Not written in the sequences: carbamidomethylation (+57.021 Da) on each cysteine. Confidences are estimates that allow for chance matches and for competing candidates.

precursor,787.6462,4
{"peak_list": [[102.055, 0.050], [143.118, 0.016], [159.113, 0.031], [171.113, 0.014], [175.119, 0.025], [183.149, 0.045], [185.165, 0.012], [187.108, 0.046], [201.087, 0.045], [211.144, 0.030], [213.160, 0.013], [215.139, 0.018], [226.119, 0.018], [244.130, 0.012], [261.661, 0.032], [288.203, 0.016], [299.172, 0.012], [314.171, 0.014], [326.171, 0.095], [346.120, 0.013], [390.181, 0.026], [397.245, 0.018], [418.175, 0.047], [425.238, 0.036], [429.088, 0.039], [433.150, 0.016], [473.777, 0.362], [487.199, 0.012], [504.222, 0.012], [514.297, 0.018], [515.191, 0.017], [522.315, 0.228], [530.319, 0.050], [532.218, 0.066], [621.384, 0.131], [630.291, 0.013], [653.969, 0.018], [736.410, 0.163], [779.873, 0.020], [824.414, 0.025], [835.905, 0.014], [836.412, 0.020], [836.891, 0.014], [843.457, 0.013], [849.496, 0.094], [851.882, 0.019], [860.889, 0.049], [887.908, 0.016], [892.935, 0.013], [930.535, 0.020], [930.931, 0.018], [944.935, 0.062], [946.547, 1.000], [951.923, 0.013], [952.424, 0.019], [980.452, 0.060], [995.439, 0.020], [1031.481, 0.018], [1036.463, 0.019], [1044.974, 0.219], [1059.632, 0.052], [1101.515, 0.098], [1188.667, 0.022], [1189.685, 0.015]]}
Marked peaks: 175.119 = y1 | 288.203 = y2 | 522.315 = y4 | 261.661 = y4++ | 621.384 = y5 | 736.410 = y6 | 849.496 = y7 | 946.547 = y8 | 473.777 = y8++ | 1059.632 = y9 | 530.319 = y9++ | 1188.667 = y10 | 418.175 = b4 | 532.218 = b5 | 860.889 = b17++ | 944.935 = b19++ | 630.291 = b19+++ | 980.452 = b20++ | 653.969 = b20+++ | 1044.974 = b21++ | 1101.515 = b22++ | 515.191 = b5-NH3 | 851.882 = b17-H2O++ | 1036.463 = b21-NH3++ | 390.181 = a4 | 504.222 = a5 | 159.113 = internal SV-CO | 183.149 = internal LP-CO | 187.108 = internal SV | 201.087 = internal AE | 211.144 = internal LP | 226.119 = internal GPA | 314.171 = internal AEL | 326.171 = internal PLD | 425.238 = internal PLDV | 102.055 = imm E
Peptide call: (+43.01)-VSGMNPSSVVHHVSDSGPAAELPLDVPHIR [90%]
Formula: C135H215N41O44S | Calculated mass: 3146.5567 Da | Error: -0.3 ppm | Protein's organism: Homo sapiens | Order not fixed by the main ion series: V1-M4, P6-G17, P18-A19, P27-H28

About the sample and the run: Derived from Homo sapiens. Recorded for this sample: clinical group: histologically normal; time: adult; material: platelets; extract: SDS-PAGE gel protein fractionation; method: gel fractionation, LTQ Orbitrap Velos; fraction: 21. The peptides come from proteins digested with trypsin. Peptide fragmentation: HCD.